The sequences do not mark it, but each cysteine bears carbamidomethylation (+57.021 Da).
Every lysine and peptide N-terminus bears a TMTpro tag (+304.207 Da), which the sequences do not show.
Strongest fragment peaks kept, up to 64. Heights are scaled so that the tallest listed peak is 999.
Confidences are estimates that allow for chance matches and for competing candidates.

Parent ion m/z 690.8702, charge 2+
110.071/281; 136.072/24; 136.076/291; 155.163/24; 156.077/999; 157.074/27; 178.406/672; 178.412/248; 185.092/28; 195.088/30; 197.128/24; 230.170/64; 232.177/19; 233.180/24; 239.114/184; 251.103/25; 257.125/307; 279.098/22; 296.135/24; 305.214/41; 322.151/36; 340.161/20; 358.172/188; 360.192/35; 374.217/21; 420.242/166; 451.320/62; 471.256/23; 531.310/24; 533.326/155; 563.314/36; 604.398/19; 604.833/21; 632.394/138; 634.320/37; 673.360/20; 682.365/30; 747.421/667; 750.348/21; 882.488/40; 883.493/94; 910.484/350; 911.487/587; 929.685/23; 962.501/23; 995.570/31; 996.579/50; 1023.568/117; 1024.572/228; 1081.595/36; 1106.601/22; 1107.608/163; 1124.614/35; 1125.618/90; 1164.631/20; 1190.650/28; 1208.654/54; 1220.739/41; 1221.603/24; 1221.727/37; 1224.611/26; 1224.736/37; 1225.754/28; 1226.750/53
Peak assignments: imm H = 110.071; imm Y = 136.076; y1 = 156.077; y2-H2O = 239.114; int(DY-CO) = 251.103; y2 = 257.125; int(DY) = 279.098; intact tag = 305.214; y3-H2O = 340.161; y3 = 358.172; b1 = 420.242; y4 = 471.256; b2 = 533.326; a3 = 604.398; b3 = 632.394; y5 = 634.320; b4 = 747.421; a5 = 882.488; b5 = 910.484; a6 = 995.570; b6 = 1023.568; b7-H2O = 1106.601; b7 = 1124.614
Best match: DLVDYITTH
Conf.: 0.99
PTMs: only the fixed ones; Elemental formula: C56[13C]7H98N12[15N]2O20; Calculated monoisotopic mass: 1379.7257 Da; Mass error: +0.1 ppm; Cleavages seen: 8 of 8; Protein match: Mitochondrial-processing peptidase subunit beta (PMPCB, O75439); Protein's organism: Homo sapiens; Measured neutral mass: 1379.726 Da; Stretches of unproven order: none

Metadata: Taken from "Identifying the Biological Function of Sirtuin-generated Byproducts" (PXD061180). Derived from Homo sapiens. Sample details: strain: HCT116; material: cell lysate; extract: soluble fraction after 48-58 °C heat gradient; multiplexed treatments: water control, O-acetyl-ADP-ribose, ADP-ribose, nicotinamide, NAD, AMP (1 mM each). Digestion enzyme: trypsin. Instrument: Orbitrap Fusion Lumos; fragmentation: HCD.